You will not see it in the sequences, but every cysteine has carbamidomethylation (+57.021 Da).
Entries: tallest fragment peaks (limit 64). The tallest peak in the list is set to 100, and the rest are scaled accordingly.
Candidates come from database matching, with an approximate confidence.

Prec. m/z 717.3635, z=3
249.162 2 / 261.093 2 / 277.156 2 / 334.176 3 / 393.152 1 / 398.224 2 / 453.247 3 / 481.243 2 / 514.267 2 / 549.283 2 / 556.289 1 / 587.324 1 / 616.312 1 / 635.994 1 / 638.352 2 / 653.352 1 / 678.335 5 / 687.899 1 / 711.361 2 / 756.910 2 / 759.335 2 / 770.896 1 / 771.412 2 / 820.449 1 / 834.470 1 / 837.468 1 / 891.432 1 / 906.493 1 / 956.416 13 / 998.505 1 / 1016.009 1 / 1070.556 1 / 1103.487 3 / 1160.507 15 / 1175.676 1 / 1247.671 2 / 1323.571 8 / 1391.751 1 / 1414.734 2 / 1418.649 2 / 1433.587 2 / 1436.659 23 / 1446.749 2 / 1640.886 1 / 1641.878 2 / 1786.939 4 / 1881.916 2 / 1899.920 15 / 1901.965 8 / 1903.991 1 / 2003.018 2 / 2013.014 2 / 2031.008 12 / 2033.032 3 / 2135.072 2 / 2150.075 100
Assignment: HLFTGPALSK[hydroxyisobutyryl]HQHVFDET 90%
Molecular formula: C98H144N26O29; Precursor error: +4.4 ppm; Share of listed intensity explained: 57%; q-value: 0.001; Taxon: Mus musculus; Precursor neutral mass: 2149.069 Da; Order not fixed by the main ion series: T4-G5, A7-L8, S9-H11, Q12-H13
Identified fragments: 398.224 b3, 556.289 b5, 638.352 b11(2+), 653.352 b6, 711.361 prec-H2O(3+), 770.896 b13(2+), 820.449 b14(2+), 837.468 b8, 906.493 b9-H2O, 998.505 y17-NH3(2+), 1016.009 b17(2+), 1786.939 b15, 1881.916 y16-H2O, 1899.920 y16, 1901.965 b16, 2003.018 a17, 2013.014 y17, 2031.008 b17, 2150.075 prec

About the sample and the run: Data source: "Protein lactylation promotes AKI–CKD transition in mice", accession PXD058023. The sample is from Mus musculus. Sample details: material: kidney. The sample was digested using trypsin. Instrument used: timsTOF Pro. Processing: isotope clusters collapsed and converted to charge 1; other peaks left as measured.